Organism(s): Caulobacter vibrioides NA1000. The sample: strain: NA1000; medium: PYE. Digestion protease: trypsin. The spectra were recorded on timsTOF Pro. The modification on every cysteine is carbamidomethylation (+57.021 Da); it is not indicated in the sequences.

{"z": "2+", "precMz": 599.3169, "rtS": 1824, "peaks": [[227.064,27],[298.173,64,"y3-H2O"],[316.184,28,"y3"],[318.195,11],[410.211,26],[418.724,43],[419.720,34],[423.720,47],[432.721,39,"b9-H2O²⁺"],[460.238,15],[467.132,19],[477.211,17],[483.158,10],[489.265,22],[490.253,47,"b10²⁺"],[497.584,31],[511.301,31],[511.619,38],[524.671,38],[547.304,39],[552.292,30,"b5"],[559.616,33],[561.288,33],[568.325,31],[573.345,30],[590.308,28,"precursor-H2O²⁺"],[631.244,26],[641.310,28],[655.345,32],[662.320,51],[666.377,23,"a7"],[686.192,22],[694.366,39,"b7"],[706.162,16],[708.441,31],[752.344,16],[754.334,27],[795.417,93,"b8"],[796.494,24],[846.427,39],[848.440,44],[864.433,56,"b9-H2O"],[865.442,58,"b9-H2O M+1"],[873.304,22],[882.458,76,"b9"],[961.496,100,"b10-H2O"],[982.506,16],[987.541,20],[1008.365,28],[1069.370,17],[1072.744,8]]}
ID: IAMHVAATSPLS
Estimated probability: 80%
Alternatives: another sequence or form (20%)